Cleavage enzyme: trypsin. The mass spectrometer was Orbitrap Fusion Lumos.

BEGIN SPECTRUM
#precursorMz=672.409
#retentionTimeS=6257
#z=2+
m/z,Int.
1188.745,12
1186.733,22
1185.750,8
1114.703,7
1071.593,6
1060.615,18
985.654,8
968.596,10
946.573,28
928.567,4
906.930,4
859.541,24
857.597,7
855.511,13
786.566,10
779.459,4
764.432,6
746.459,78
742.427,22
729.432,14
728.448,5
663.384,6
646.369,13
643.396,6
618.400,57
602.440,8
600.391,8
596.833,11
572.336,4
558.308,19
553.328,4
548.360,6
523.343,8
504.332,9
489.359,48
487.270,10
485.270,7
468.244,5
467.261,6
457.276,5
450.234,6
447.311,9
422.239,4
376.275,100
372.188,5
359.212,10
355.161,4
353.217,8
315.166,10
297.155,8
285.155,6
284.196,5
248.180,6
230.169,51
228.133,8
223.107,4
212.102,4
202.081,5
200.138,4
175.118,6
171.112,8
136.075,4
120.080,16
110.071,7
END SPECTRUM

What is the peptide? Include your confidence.
LGINSLQELK(tmt)
Posterior probability: 0.99

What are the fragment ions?
y1: 376.28
y2: 489.36
y3: 618.40
y4: 746.46
y5: 859.54
y6: 946.57
y7: 1060.62
b2: 171.11
b3: 284.20
b5: 485.27
y3-H2O: 600.39
y4-H2O: 728.45
y4-NH3: 729.43
y6-H2O: 928.57
b5-H2O: 467.26
b5-NH3: 468.24
a5: 457.28
internal IN-CO: 200.14
internal NS: 202.08
internal IN: 228.13
internal GIN: 285.16
internal INS-H2O: 297.16
internal INS: 315.17
internal GINS: 372.19
cleaved tag: 230.17

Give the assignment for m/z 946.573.
m/z 946.573 = y6; the last 6 residues (SLQELK), charge 1+.

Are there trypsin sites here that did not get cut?
Missed cleavages: none.

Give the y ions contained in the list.
y1, y2, y3, y4, y5, y6 and y7.

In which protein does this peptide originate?
Tumor protein D52 (TPD52, A0ABI7W8N9), residues 203 to 212.